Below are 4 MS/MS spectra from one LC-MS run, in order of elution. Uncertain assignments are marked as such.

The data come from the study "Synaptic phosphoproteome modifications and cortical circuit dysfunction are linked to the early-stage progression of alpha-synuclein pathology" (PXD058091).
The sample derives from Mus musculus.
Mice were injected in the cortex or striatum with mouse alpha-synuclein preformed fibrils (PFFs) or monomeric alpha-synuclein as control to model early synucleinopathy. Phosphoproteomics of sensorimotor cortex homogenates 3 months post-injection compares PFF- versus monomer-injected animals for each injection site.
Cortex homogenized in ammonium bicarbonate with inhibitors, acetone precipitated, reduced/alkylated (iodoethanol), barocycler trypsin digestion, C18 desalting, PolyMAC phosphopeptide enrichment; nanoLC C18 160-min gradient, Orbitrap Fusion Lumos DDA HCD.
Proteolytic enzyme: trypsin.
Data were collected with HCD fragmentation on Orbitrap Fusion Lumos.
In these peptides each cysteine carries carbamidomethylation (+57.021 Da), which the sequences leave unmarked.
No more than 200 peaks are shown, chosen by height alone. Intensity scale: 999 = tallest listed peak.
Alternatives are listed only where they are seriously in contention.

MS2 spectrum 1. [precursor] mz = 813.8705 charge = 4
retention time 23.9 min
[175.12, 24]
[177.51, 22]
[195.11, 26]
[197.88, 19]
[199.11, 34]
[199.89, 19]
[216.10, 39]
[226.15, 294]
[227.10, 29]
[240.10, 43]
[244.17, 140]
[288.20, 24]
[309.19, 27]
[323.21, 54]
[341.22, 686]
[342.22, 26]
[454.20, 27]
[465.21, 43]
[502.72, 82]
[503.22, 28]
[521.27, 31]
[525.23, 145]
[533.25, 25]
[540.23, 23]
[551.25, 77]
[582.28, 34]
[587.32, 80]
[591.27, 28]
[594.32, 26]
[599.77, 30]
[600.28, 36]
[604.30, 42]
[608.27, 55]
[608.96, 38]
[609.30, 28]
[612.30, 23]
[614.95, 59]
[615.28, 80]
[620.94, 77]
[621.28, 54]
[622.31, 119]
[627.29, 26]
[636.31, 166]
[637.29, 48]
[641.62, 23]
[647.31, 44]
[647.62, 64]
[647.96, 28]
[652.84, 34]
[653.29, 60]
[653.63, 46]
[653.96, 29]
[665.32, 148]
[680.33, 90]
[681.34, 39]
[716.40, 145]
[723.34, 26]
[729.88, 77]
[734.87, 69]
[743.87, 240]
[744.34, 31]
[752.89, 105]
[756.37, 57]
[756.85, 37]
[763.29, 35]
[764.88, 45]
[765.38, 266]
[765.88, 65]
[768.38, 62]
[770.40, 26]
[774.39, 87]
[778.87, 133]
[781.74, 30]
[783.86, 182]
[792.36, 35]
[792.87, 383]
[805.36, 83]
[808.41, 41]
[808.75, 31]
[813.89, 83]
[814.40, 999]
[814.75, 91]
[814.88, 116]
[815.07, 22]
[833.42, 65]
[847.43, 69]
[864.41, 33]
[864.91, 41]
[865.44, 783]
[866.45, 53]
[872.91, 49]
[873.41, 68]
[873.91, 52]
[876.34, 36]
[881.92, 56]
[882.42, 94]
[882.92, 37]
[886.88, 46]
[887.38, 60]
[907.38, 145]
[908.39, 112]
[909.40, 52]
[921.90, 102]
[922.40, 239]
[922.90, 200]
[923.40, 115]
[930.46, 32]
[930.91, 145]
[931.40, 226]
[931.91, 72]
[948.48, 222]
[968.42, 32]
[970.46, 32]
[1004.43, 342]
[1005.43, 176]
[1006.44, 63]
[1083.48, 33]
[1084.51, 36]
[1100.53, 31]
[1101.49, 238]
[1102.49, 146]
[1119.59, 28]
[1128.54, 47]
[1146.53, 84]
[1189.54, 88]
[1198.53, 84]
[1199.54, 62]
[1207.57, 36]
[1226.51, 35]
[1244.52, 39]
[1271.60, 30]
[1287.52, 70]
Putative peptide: QQSQPTKESS[+79.9663]PPREEAPPPPPPTEDSCAK
Estimated confidence: 60%
Other contenders: QQSQPTKES[+79.9663]SPPREEAPPPPPPTEDSCAK - 15%; QQS[+79.9663]QPTKESSPPREEAPPPPPPTEDSCAK - 10%
Too few site-determining ions to place the modification firmly.
Precursor neutral mass: 3251.453 Da
Ion assignments (best match): b2-17 (240.10), y4 (465.21), y9^2+ (502.72), y9^2+ isotope (503.22), PPTED internal (540.23), y10^2+ (551.25), PPPPPT internal (587.32), y11^2+ (599.77), y11^2+ isotope (600.28), PPREE internal (609.30), b16^3+ (620.94), b17^3+ (653.29), b17^3+ isotope (653.63), b17^3+ 2nd isotope (653.96), PPREEA internal (680.33), y14-18^2+ (723.34), b16-98^2+ (881.92), b16-98^2+ isotope (882.42), b16-98^2+ 2nd isotope (882.92), b15-17^2+ (886.88), b15-17^2+ isotope (887.38), y8 (907.38), b16-18^2+ (921.90), b16-17^2+ (922.40), b16-17^2+ isotope (922.90), b16-17^2+ 2nd isotope (923.40), b16^2+ (930.91), b16^2+ isotope (931.40), b16^2+ 2nd isotope (931.91), y9 (1004.43), y9 isotope (1005.43), y9 2nd isotope (1006.44), y10-18 (1083.48), y10 (1101.49), y10 isotope (1102.49), y11 (1198.53), y11 isotope (1199.54)

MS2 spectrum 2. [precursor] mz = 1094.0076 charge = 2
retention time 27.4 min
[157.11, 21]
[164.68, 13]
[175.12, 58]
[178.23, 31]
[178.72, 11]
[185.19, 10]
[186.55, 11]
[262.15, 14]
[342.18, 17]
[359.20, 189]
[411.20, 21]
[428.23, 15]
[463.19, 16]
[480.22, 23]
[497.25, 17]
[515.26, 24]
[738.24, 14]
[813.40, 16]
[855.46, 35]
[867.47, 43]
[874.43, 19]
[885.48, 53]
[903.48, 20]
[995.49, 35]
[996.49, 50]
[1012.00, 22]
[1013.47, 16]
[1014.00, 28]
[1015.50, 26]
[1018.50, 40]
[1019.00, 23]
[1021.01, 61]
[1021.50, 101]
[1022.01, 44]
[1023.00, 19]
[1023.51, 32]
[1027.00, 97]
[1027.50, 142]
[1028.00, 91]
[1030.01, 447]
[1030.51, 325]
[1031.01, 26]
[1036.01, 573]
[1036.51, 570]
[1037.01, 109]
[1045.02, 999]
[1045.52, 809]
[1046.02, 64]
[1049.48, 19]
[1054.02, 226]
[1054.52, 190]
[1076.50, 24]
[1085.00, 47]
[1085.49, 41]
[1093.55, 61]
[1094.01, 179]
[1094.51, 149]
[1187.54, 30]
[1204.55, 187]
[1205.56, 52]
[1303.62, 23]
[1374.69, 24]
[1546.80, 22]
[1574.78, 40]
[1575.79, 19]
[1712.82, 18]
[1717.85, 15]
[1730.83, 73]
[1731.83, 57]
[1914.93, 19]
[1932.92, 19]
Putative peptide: RQSSVTSQSQDVASLSS[+79.9663]PSR
Estimated confidence: 95%
Error: +1.9 ppm
Bonds covered: 7 of 19
Precursor neutral mass: 2186.001 Da
Ion assignments: y1-18 (157.11), y1 (175.12), y2 (262.15), y3-17 (342.18), y3 (359.20), y4-98 (428.23), y5-98 (515.26), b8 (874.43), y9-98 (885.48), precursor-98^2+ (1045.02), precursor-98^2+ isotope (1045.52), precursor-98^2+ 2nd isotope (1046.02), precursor-18^2+ (1085.00), precursor-18^2+ isotope (1085.49), precursor^2+ (1094.01), precursor^2+ isotope (1094.51), b11-17 (1187.54), b11 (1204.55), b11 isotope (1205.56), b12 (1303.62), b15 (1574.78), b15 isotope (1575.79), y17-98 (1717.85), b17-98 (1730.83), b17-98 isotope (1731.83), b19-98 (1914.93), y19-98 (1932.92)

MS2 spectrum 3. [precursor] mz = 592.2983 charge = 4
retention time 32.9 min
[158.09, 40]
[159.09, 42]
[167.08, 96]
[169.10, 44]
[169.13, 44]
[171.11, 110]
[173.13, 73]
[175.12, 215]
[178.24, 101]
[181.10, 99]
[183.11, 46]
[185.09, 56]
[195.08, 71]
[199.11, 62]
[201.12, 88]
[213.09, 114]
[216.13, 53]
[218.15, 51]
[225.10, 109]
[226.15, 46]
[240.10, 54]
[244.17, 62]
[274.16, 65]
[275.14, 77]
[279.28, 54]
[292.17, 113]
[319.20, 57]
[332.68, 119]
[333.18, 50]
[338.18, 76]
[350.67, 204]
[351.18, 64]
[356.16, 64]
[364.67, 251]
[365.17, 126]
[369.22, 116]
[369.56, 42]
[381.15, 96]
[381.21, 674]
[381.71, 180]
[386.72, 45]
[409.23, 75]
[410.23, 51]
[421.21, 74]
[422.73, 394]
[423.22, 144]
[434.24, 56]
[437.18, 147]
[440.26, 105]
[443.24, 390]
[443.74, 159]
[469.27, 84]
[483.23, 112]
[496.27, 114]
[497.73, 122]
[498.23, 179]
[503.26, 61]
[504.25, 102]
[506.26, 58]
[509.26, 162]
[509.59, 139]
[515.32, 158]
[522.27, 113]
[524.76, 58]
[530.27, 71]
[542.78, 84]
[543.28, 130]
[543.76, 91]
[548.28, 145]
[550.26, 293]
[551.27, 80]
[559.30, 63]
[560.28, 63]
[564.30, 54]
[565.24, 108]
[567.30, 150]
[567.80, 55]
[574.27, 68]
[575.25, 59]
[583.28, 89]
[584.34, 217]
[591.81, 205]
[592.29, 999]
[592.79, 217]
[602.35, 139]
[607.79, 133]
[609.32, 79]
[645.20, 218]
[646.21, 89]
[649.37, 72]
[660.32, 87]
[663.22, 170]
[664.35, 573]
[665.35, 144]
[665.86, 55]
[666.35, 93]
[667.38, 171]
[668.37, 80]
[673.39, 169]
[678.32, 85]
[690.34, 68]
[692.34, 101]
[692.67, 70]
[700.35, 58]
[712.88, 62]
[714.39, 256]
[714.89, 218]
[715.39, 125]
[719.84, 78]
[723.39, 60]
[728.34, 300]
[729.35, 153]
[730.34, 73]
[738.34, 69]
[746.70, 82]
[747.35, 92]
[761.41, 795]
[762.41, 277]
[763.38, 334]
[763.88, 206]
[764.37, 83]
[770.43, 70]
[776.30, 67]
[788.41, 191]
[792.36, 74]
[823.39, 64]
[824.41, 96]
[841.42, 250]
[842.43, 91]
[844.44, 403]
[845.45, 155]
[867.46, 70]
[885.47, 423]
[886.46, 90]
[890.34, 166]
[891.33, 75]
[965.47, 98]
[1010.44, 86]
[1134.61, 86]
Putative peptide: KYPDSHLPTLGSKT[+79.9663]PPASPHR
Estimated confidence: 98%
Error: +2.6 ppm
Bonds covered: 13 of 20
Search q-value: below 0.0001
Precursor neutral mass: 2365.164 Da
Ion assignments: y1-17 (158.09), SP-18 internal (167.08), PA internal (169.10), LG internal (171.11), y1 (175.12), PT-18 internal (181.10), SP internal (185.09), PT internal (199.11), PD internal (213.09), SK internal (216.13), SH internal (225.10), b2-18 (274.16), b2-17 (275.14), b2 (292.17), y6^2+ (332.68), y6^2+ isotope (333.18), SHL internal (338.18), b6-17^2+ (356.16), b6^2+ (364.67), b6^2+ isotope (365.17), y7^2+ (381.21), y7^2+ isotope (381.71), y3 (409.23), b7^2+ (421.21), y8-98^2+ (422.73), y8-98^2+ isotope (423.22), PDSH internal (437.18), y4 (496.27), b4 (504.25), y14^3+ (509.26), y14^3+ isotope (509.59), PDSHL internal (550.26), PDSHL internal isotope (551.27), y20^4+ (560.28), y5 (567.30), PTLGSK internal (584.34), y11^2+ (607.79), y6 (664.35), y6 isotope (665.35), y13-98^2+ (665.86), y6 2nd isotope (666.35), y19^3+ (692.34), y19^3+ isotope (692.67), b13^2+ (712.88), y14-98^2+ (714.39), y14-98^2+ isotope (714.89), y14-98^2+ 2nd isotope (715.39), b6 (728.34), b6 isotope (729.35), y20^3+ (746.70), y7 (761.41), y7 isotope (762.41), y14^2+ (763.38), y14^2+ isotope (763.88), b7-17 (824.41), b7 (841.42), b7 isotope (842.43), y8-98 (844.44), y8-98 isotope (845.45), b10-18 (1134.61)

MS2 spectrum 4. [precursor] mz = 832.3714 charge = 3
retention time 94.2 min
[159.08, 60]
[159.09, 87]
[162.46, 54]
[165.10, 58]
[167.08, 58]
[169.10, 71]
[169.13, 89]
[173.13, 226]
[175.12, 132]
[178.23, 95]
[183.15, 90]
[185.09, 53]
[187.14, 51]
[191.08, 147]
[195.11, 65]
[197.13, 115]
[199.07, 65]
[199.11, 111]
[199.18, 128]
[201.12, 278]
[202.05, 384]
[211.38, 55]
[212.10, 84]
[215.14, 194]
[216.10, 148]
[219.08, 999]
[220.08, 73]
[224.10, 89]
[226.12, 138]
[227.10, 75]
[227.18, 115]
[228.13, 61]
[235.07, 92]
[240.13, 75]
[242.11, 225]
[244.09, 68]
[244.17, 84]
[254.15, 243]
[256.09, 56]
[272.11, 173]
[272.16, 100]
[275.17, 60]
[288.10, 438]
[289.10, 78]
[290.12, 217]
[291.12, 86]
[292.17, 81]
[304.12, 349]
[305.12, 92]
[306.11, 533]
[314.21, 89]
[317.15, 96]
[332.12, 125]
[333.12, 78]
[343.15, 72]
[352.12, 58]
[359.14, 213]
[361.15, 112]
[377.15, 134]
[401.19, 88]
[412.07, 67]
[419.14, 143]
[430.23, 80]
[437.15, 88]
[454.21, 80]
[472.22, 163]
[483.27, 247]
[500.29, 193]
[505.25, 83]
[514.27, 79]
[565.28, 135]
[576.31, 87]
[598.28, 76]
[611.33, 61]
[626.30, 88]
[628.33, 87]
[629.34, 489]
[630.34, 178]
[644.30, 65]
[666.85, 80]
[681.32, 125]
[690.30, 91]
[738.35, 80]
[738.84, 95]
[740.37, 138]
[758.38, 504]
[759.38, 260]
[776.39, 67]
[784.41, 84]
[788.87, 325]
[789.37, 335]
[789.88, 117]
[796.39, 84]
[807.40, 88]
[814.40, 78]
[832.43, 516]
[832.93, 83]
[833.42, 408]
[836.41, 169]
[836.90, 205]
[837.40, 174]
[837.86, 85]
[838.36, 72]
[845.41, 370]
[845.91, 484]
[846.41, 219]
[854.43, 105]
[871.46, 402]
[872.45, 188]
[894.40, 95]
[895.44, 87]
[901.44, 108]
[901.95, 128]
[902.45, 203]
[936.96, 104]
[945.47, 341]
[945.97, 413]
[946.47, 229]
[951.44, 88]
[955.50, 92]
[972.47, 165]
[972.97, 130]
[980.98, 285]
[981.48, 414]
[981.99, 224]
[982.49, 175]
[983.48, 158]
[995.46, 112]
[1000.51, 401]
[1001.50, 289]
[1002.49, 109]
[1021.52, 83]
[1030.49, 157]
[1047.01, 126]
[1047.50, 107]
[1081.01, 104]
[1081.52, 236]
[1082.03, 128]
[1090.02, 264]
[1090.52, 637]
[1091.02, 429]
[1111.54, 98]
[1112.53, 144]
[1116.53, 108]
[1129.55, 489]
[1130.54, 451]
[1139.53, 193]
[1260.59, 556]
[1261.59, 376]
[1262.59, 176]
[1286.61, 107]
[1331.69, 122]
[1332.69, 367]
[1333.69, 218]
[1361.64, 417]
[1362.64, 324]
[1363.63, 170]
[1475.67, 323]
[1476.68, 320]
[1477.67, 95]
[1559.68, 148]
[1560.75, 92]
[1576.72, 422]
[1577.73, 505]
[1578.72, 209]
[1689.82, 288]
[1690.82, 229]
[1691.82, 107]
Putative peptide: AM[+15.9949]SMASILTNTMEELEES[+79.9663]RQK
Estimated confidence: 99%
Error: +5.3 ppm
Bonds covered: 6 of 20
Precursor neutral mass: 2494.092 Da
Ion assignments: AS internal (159.08), SI-28 internal (173.13), LT-28 internal (187.14), a2 (191.08), LT-18 internal (197.13), IL-28 internal (199.18), SI internal (201.12), LT internal (215.14), TN internal (216.10), b2 (219.08), b2 isotope (220.08), IL internal (227.18), M[+15.9949]S internal (235.07), b3-64 (242.11), SMA-18 internal (272.11), y2 (275.17), b3-18 (288.10), b3-18 isotope (289.10), SMA internal (290.12), SMA internal isotope (291.12), b3 (306.11), SIL internal (314.21), TNT internal (317.15), SMAS internal (377.15), b4-18 (419.14), LTNT internal (430.23), b4 (437.15), y4-98 (500.29), y9-98^2+ (565.28), y5-98 (629.34), y5-98 isotope (630.34), y11-98^2+ (681.32), b7-18 (690.30), y12-98^2+ (738.35), y6-98 (758.38), y6-98 isotope (759.38), y13-98^2+ (788.87), y13-98^2+ isotope (789.37), y13-98^2+ 2nd isotope (789.88), y13^2+ (837.86), y13^2+ isotope (838.36), y14-98^2+ (845.41), y14-98^2+ isotope (845.91), y14-98^2+ 2nd isotope (846.41), y7-98 (871.46), y14^2+ (894.40), y16-98^2+ (945.47), y16-98^2+ isotope (945.97), y16-98^2+ 2nd isotope (946.47), y7-18 (951.44), y17-98^2+ (980.98), y17-98^2+ isotope (981.48), y17-98^2+ 2nd isotope (981.99), y17-98^2+ 3rd isotope (982.49), y8-98 (1000.51), y19-98^2+ (1090.02), y19-98^2+ isotope (1090.52), y19-98^2+ 2nd isotope (1091.02), y9-98 (1129.55), y9-98 isotope (1130.54), y10-98 (1260.59), y10-98 isotope (1261.59), y10-98 2nd isotope (1262.59), y11-98 (1361.64), y11-98 isotope (1362.64), y12-98 (1475.67), y12-98 isotope (1476.68), y12-98 2nd isotope (1477.67), y13-98 (1576.72), y13-98 isotope (1577.73), y13-98 2nd isotope (1578.72), y14-98 (1689.82), y14-98 isotope (1690.82), y14-98 2nd isotope (1691.82)